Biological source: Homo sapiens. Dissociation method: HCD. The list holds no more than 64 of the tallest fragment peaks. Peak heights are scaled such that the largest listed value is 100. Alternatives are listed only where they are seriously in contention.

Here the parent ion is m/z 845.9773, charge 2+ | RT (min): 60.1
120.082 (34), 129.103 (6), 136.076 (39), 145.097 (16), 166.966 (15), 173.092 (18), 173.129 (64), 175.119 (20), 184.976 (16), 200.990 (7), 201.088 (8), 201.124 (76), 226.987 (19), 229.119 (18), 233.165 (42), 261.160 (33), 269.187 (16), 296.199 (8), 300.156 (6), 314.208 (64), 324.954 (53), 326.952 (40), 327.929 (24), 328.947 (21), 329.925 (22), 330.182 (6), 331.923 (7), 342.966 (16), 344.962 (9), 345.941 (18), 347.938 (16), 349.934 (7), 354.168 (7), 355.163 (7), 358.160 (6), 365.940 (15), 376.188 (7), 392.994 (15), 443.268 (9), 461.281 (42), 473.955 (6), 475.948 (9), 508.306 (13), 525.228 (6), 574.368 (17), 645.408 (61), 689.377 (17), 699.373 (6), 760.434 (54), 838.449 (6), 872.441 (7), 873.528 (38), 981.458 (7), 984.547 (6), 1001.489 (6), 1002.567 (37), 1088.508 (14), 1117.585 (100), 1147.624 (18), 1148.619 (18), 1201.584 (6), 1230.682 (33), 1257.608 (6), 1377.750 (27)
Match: SIIFIDELDAIGTKR [0.99]
Modified residues: none; Chemical formula: C76H127N19O24; Error: +5.9 ppm; Backbone bonds with an ion: 11 of 14; Source protein: 26S proteasome regulatory subunit 6A (PSMC3, P17980); Protein positions: 281-295; Species: Homo sapiens; Precursor neutral mass: 1689.940 Da; Order not fixed by the main ion series: S1-I2, G12-K14
Peak annotations:
ion	m/z
immonium F	120.082
a2	173.129
y1	175.119
b2	201.124
ID internal	229.119
IF-CO internal	233.165
IF internal	261.160
b3-H2O	296.199
LDA internal	300.156
b3	314.208
FID internal	376.188
b4-H2O	443.268
b4	461.281
b5	574.368
y6	645.408
b6	689.377
y7	760.434
y8	873.528
y9-H2O	984.547
y9	1002.567
b10	1117.585
b11	1230.682
y12	1377.750